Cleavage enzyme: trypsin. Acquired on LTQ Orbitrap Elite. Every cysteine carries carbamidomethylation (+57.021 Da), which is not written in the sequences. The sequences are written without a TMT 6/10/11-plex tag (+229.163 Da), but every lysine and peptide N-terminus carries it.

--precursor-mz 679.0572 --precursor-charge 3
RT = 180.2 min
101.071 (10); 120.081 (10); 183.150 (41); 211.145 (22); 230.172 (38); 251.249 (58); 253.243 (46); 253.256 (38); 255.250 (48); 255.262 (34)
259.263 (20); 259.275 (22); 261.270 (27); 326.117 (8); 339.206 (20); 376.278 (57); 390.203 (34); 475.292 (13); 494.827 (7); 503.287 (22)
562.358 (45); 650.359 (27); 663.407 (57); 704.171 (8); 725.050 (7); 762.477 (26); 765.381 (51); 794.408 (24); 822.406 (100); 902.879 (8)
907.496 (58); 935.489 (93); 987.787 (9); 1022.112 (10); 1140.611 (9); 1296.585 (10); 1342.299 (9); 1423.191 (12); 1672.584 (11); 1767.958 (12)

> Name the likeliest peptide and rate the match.
CIFN(+0.98)GLPLQVTWK
Certainty: very strong

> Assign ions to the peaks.
y1 (376.278) | y2 (562.358) | y3 (663.407) | y4 (762.477) | b1 (390.203) | b2 (503.287) | b3 (650.359) | b4 (765.381) | b5 (822.406) | b6 (935.489) | a2 (475.292) | a5 (794.408) | a6 (907.496) | int(LP-CO) (183.150) | int(LP) (211.145) | int(PLQ) (339.206) | imm(Q) (101.071) | imm(F) (120.081) | intact tag (230.172)

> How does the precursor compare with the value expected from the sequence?
With a calculated m/z of 679.0532, the error comes to +5.9 ppm.

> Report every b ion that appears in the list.
b1, b2, b3, b4, b5 and b6.

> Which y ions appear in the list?
y1, y2, y3 and y4.

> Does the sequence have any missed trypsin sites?
There are none.